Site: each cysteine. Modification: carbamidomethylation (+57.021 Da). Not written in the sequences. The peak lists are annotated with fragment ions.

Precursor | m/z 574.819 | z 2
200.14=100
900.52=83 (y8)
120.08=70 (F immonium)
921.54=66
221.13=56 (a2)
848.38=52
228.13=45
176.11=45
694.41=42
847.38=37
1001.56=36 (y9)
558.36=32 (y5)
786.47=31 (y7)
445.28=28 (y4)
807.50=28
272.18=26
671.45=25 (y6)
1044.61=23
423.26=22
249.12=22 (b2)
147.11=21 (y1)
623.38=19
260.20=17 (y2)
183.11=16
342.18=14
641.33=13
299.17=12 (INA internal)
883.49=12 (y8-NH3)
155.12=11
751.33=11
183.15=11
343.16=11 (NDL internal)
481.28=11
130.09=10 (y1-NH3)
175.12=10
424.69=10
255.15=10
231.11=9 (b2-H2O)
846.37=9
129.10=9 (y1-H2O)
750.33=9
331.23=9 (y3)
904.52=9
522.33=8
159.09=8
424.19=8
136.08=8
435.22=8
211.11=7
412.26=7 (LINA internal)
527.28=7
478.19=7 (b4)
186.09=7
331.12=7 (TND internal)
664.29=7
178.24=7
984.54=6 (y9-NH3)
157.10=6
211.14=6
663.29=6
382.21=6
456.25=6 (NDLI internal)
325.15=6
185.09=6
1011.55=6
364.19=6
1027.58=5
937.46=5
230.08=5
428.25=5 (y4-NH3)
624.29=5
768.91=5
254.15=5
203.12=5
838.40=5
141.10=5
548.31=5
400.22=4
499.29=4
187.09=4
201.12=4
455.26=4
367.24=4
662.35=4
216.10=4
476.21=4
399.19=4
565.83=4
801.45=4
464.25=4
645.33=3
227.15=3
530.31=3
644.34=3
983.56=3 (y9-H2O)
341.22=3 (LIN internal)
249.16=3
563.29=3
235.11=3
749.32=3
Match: FTNDLINAIK [high]
Molecular formula: C52H85N13O16
Likely co-fragmented peptide: NLNLATVYIK/2 at m/z 574.84, with b2 228.13, b3 342.18, y3 423.26, b4 455.26, y4 522.33, y5 623.38, y6 694.41, y7 807.50, y8 921.54

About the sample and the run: The biological source of the sample is Moorella thermoacetica ATCC 39073. Conditions of this sample: strain: ATCC 39073. Cleaved with trypsin. How were the spectra acquired? On Orbitrap Fusion Lumos, using HCD.